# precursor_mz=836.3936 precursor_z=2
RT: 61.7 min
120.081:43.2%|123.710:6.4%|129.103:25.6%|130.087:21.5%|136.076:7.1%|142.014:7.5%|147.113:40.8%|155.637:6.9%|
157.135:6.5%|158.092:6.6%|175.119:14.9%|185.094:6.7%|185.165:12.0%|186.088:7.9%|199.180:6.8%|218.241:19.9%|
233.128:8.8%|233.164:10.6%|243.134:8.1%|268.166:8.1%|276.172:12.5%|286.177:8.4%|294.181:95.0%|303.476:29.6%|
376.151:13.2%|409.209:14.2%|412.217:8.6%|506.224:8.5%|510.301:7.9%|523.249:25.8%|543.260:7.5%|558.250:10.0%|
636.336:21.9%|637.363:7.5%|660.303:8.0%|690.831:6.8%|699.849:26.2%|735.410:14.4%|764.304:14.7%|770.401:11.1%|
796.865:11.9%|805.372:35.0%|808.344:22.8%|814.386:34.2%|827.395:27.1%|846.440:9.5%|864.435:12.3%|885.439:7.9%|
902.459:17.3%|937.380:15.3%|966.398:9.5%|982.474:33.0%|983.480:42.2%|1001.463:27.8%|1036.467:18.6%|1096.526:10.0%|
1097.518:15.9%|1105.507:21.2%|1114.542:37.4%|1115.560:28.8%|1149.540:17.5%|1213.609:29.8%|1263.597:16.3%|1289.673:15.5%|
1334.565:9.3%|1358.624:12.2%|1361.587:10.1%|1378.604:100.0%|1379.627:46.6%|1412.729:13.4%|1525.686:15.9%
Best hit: GTDGQVIDEVINDFK plus a sodium ion in place of a proton (+21.982 Da), site not determined
ID confidence: fairly high, 90%
Measured neutral mass: 1670.773 Da
Marked peaks: 120.081 [immonium F]; 129.103 [y1-H2O]; 130.087 [y1-NH3]; 147.113 [y1]; 158.092 [GQ-CO internal]; 186.088 [GQ internal]; 276.172 [y2-H2O]; 294.181 [y2]; 409.209 [y3]; 506.224 [y4-NH3]; 523.249 [y4]; 558.250 [b6]; 636.336 [y5]; 690.831 [y12-H2O++]; 699.849 [y12++]; 735.410 [y6]; 808.344 [b8]; 827.395 [precursor-H2O++]; 846.440 [y7-H2O]; 864.435 [y7]; 937.380 [b9]; 1001.463 [y8]; 1036.467 [b10]; 1096.526 [y9-H2O]; 1097.518 [y9-NH3]; 1114.542 [y9]; 1149.540 [b11]; 1213.609 [y10]; 1263.597 [b12]; 1361.587 [b13-NH3]; 1378.604 [b13]; 1525.686 [b14]

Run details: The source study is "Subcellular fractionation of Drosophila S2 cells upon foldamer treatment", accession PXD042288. The sample is from Drosophila melanogaster. Digest: trypsin. Setup: Q Exactive HF, HCD.